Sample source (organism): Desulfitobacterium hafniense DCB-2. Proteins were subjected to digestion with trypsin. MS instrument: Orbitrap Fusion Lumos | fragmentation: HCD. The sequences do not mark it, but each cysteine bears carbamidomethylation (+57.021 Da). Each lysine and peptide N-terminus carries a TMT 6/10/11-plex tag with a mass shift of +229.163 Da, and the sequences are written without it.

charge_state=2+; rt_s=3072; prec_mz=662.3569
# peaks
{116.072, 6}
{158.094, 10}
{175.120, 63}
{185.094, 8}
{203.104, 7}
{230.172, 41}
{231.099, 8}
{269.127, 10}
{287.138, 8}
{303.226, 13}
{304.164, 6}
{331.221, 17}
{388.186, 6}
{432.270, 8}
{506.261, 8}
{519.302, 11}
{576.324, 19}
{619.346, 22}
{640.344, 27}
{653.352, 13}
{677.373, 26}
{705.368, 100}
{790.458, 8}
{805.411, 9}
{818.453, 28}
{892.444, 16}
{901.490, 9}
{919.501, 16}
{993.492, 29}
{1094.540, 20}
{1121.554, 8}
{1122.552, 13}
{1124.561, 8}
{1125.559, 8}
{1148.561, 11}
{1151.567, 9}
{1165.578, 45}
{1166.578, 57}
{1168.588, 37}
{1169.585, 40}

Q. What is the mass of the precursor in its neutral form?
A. 1322.699 Da, where the mass equals 2 times (m/z − 1.00728).

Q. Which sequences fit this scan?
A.
* TTSGEITTER (confidence 99%)

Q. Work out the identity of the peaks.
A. {"y1": 175.120, "y2": 304.164, "y4": 506.261, "y5": 619.346, "y7": 805.411, "y8": 892.444, "y9": 993.492, "b1": 331.221, "b2": 432.270, "b3": 519.302, "b4": 576.324, "b5": 705.368, "b6": 818.453, "b7": 919.501, "y1-NH3": 158.094, "y2-NH3": 287.138, "y3-NH3": 388.186, "b7-H2O": 901.490, "a1": 303.226, "a5": 677.373, "a6": 790.458, "prec-H2O++": 653.352, "int TT-H2O": 185.094, "int TT": 203.104, "int TE": 231.099, "whole tag": 230.172}

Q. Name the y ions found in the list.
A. y1, y2, y4, y5, y7, y8 and y9.

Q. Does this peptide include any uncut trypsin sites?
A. None present.

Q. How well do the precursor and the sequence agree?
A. Since the calculated m/z is 662.3513, the error works out to +8.4 ppm.